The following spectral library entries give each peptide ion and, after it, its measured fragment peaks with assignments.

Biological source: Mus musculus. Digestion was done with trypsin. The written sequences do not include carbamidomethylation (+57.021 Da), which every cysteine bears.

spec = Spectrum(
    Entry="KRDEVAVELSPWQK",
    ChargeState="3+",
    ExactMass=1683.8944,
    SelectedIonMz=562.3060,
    peaks=[(102.055,18.5,"Imm-E"),(104.053,25.1),(110.072,24.2),(120.081,25.0),(129.102,100.0,"y1-H2O"),(130.086,20.5,"y1-NH3"),(136.075,27.9),(140.070,21.0),(143.118,32.6),(147.113,38.0,"y1"),(157.133,58.7),(159.113,76.2),(168.066,15.6),(171.113,17.2),(175.119,22.3),(185.092,16.8),(185.128,19.8),(187.108,19.0),(201.123,19.8),(203.102,78.2),(204.134,19.6),(215.139,14.8),(229.118,19.5),(231.097,43.8),(233.095,18.2),(240.134,12.6),(242.149,12.0),(243.133,10.7),(258.145,19.2,"y2-NH3"),(261.090,12.0),(275.171,19.8,"y2"),(284.139,12.6),(300.677,14.0),(303.203,15.5),(310.176,13.0),(336.195,35.9),(376.117,30.2),(385.730,22.5),(399.727,14.2,"b7++"),(412.198,19.3,"int. PWQ"),(461.250,13.9,"y3"),(529.269,11.7,"b4"),(558.303,70.9,"y4"),(600.322,16.4),(628.341,22.0,"b5"),(645.336,48.3,"y5"),(671.385,16.4,"a6"),(699.376,59.8,"b6"),(718.360,12.1),(727.831,11.2),(741.359,12.3),(748.377,12.6),(758.424,33.1,"y6"),(769.365,12.7),(798.449,23.8,"b7"),(819.429,12.5),(835.412,40.0),(869.446,11.8,"y7-H2O"),(870.456,13.3),(887.455,32.8,"y7"),(927.480,20.1,"b8"),(938.469,17.2),(939.469,53.1),(966.455,18.9)]
)
P(correct): 0.99

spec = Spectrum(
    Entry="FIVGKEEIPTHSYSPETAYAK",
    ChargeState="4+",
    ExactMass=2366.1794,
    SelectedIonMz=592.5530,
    peaks=[(101.071,7.2),(110.072,33.2,"Imm-H"),(120.081,100.0,"Imm-F"),(129.102,57.8,"y1-H2O"),(130.086,11.4,"y1-NH3"),(136.076,48.6,"Imm-Y"),(147.113,20.3,"y1"),(175.118,7.8),(183.149,6.5,"int. IP-CO"),(185.164,8.6),(186.124,21.8,"int. GK"),(187.144,32.7),(199.180,7.8),(201.123,7.7,"y2-NH3"),(211.143,7.7,"int. IP"),(214.154,6.7),(215.139,8.3),(218.150,17.8,"y2"),(227.102,10.3,"int. PE"),(233.165,79.1,"a2"),(244.165,13.1),(247.109,13.0),(249.158,6.1),(261.159,19.9,"b2"),(319.172,7.5),(355.070,7.3),(381.211,11.5,"y3"),(390.198,6.5,"y7++"),(414.235,8.0,"int. VGKE"),(431.237,6.1),(452.251,8.7,"y4"),(487.253,6.3),(531.249,12.9),(540.274,6.4),(553.299,24.2,"y5"),(557.288,6.2),(573.279,5.8),(583.776,18.3),(604.815,8.5),(605.307,10.8),(627.292,13.0,"y11++"),(644.330,10.3),(656.357,8.7),(664.328,7.3,"y6-H2O"),(673.292,6.3,"int. PTHSYS"),(682.331,6.6,"y6"),(703.010,7.2,"y19+++"),(703.352,11.0),(708.350,7.3),(717.333,6.2,"y13-H2O++"),(722.306,6.8),(726.335,16.7,"y13++"),(779.390,19.1,"y7"),(781.832,16.6),(784.456,7.9),(785.896,7.8,"b14-H2O++"),(803.434,14.0,"b7"),(861.465,10.7),(866.423,9.1,"y8"),(900.514,5.9),(911.929,9.9,"y16++"),(972.521,8.2),(1029.478,10.4,"y9"),(1116.534,12.7,"y10")]
)
P(correct): 0.99

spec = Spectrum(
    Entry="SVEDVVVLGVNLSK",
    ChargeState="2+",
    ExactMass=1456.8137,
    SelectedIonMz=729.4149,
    peaks=[(101.071,10.8),(102.055,13.3,"Imm-E"),(110.072,46.0),(120.081,72.1),(129.102,36.1,"y1-H2O"),(130.086,11.2,"y1-NH3"),(136.076,78.1),(143.117,7.9),(147.113,20.4,"y1"),(159.091,14.2),(159.113,100.0,"a2"),(169.134,8.1),(173.128,7.7,"int. LS-CO"),(175.119,25.7),(183.149,22.3),(185.128,8.3),(187.108,77.7,"b2"),(199.145,8.8,"int. VV"),(199.180,10.1),(201.123,14.1,"int. LS"),(211.144,12.1),(213.087,9.9),(213.160,8.5,"int. VL"),(215.103,15.8,"int. DV"),(215.139,8.1),(228.134,10.0,"int. NL"),(233.165,19.5),(234.145,19.4,"y2"),(245.076,21.8,"int. ED"),(261.160,10.1),(271.141,12.6,"int. GVN"),(286.140,21.6),(298.142,9.3,"b3-H2O"),(316.151,18.8,"b3"),(344.146,25.6,"int. VED"),(347.227,10.2,"y3"),(363.187,8.1),(384.226,9.5,"int. LGVN"),(413.167,25.1,"b4-H2O"),(431.177,45.9,"b4"),(443.208,12.0),(461.272,30.5,"y4"),(485.231,8.3),(502.251,17.8,"a5"),(512.233,26.5,"b5-H2O"),(530.247,31.6,"b5"),(542.279,8.5),(560.345,12.7,"y5"),(611.303,18.2,"b6-H2O"),(617.362,80.9,"y6"),(629.312,14.2,"b6"),(684.381,13.0),(726.369,9.6),(811.374,11.8),(812.373,12.3),(827.409,12.3),(829.514,78.7,"y8"),(925.474,10.7),(928.600,76.5),(1027.663,12.1,"y10"),(1059.496,23.0),(1142.683,14.1,"y11"),(1196.623,9.4),(1271.718,17.8,"y12")]
)
P(correct): 0.99

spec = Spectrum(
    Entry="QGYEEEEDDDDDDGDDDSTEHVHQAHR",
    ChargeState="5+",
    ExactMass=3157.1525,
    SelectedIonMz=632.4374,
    peaks=[(102.055,58.3,"Imm-E"),(127.050,8.8),(129.102,28.4),(130.050,13.0),(136.076,37.7,"Imm-Y"),(147.113,11.5),(173.055,10.5,"int. DG"),(175.119,59.0,"y1"),(185.056,71.5,"int. DS-H2O"),(186.087,10.9,"b2"),(203.066,59.3,"int. DS"),(218.150,10.2),(227.067,15.2,"int. ED-H2O"),(231.061,99.7,"int. DD"),(241.082,35.1,"int. EE-H2O"),(245.077,11.4,"int. ED"),(259.092,25.6,"int. EE"),(288.083,11.7,"int. DDG"),(293.111,16.3,"int. YE"),(304.129,12.6),(319.198,9.3),(328.077,13.3),(332.121,16.9,"b3-NH3"),(346.087,36.1,"int. DDD"),(349.150,27.4,"b3"),(352.114,9.7),(370.126,9.1),(383.216,14.3,"y3"),(397.210,23.4),(403.109,11.4,"int. DDDG"),(442.732,20.9,"y7++"),(460.181,19.1,"b4-H2O"),(461.114,10.4,"int. DDDD"),(461.172,10.1),(468.247,23.2),(477.267,12.3),(478.194,22.8,"b4"),(511.274,28.6,"y4"),(535.235,12.1,"y14+++"),(557.778,19.9,"y9++"),(573.576,10.5,"y15+++"),(587.316,19.6),(589.224,19.7,"b5-H2O"),(590.216,13.0),(601.295,62.9,"y10++"),(607.235,25.7,"b5"),(610.975,12.5),(614.363,21.5),(615.302,22.1),(616.284,35.9),(648.330,50.9,"y5"),(658.808,46.9,"y11++"),(707.318,12.2,"y12-H2O++"),(716.321,72.6,"y12++"),(718.268,17.2,"b6-H2O"),(736.272,25.5,"b6"),(747.402,17.9,"y6"),(773.836,33.5,"y13++"),(802.346,100.0,"y14++"),(851.353,12.4,"y15-NH3++"),(859.857,44.1,"y15++"),(884.461,11.7,"y7"),(917.373,26.3,"y16++"),(975.384,12.8)]
)
P(correct): 0.99